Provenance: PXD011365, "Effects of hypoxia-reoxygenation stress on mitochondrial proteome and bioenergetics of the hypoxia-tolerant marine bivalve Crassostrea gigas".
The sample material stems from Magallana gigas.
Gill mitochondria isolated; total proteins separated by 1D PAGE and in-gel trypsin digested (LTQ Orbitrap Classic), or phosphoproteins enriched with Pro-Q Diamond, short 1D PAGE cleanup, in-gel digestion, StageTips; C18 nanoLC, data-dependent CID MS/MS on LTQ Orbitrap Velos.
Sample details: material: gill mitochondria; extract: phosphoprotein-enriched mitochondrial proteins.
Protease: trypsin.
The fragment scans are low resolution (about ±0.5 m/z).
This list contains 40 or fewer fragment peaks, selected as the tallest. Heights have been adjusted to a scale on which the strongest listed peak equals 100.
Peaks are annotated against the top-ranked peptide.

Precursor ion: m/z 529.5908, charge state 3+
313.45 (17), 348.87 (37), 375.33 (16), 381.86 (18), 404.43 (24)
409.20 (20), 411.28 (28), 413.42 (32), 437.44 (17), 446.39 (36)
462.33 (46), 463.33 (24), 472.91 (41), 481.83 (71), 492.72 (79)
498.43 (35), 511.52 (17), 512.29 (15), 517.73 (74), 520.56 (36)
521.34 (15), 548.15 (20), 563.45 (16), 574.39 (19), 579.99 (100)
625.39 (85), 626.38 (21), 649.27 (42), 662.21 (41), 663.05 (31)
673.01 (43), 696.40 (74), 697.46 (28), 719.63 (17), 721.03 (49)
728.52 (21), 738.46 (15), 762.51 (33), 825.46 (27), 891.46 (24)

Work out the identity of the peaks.
375.33,y(3) +EVK
462.33,y(4) +S
625.39,y(5) +Y
313.45,y(5)²⁺
696.40,y(6) +A
348.87,y(6)²⁺
825.46,y(7) +E
413.42,y(7)²⁺
498.43,y(9)²⁺ +GL
579.99,y(10)²⁺ +Y
673.01,y(12)²⁺ +GE
649.27,b(6)
762.51,b(7) +L
381.86,b(7)²⁺
891.46,b(8) +E
446.39,b(8)²⁺
481.83,b(9)²⁺ +A
563.45,b(10)²⁺ +Y
721.03,b(13)²⁺ +SEV
404.43,y(7)-H2O²⁺
411.28,b(4)-H2O
574.39,b(5)-H2O
437.44,b(8)-H2O²⁺
472.91,b(9)-H2O²⁺
626.38,y(5) iso1
697.46,y(6) iso1

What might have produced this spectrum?
ELGEYGLEAYSEVK (99%)